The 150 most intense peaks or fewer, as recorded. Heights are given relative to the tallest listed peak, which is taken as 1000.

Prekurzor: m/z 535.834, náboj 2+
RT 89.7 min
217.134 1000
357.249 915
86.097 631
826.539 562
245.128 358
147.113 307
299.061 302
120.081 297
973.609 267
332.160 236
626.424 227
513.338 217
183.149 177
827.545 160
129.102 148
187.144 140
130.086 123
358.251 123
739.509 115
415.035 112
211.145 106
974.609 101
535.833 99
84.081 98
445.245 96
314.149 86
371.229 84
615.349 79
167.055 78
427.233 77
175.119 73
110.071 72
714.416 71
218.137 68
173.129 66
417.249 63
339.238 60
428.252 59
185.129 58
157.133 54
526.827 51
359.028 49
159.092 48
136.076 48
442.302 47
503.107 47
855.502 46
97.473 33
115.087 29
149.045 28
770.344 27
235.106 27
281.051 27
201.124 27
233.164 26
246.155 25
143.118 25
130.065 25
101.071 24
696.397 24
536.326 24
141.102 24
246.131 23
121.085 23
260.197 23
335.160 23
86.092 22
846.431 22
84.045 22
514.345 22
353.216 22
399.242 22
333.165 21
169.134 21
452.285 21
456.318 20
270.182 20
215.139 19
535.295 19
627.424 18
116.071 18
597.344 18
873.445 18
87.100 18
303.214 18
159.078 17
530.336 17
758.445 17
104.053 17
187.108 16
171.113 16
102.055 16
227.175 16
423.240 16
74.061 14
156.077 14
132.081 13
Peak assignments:
mz,ion
147.113,y1
260.197,y2
357.249,y3
456.318,y4
513.338,y5
626.424,y6
739.509,y7
826.539,y8
973.609,y9
245.128,b2
332.160,b3
445.245,b4
615.349,b6
714.416,b7
129.102,y1-H2O
130.086,y1-NH3
339.238,y3-H2O
314.149,b3-H2O
427.233,b4-H2O
597.344,b6-H2O
217.134,a2
417.249,a4
526.827,prec-H2O++
535.833,prec++
143.118,internal-IG-CO
171.113,internal-IG
173.129,internal-SL-CO
183.149,internal-PI-CO
201.124,internal-SL
211.145,internal-PI
227.175,internal-LI
235.106,internal-FS
270.182,internal-IGV
371.229,internal-SLIG
84.081,Imm-K-NH3
86.097,Imm-L/I
120.081,Imm-F
87.100,Imm-L/I isotope
121.085,Imm-F isotope
218.137,a2 isotope
246.131,b2 isotope
333.165,b3 isotope
358.251,y3 isotope
514.345,y5 isotope
627.424,y6 isotope
827.545,y8 isotope
974.609,y9 isotope
Best candidate: PFSLIGVPIK - very strong
PTMs: none; Molecular formula: C53H87N11O12; Backbone bonds with an ion: 9 of 9; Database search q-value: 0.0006; Source protein: Nif-specific regulatory protein (nifA, A0ABX6EJ09); Residues: 132-141; Residues whose order the peaks leave open: none

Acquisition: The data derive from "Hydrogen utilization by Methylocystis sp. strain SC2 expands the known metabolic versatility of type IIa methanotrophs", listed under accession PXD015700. The biological source of the sample is Methylocystis hydrogenophila. Sample conditions: strain: SC2; material: cells. Enzymatic digestion was performed using trypsin. Run on Q Exactive.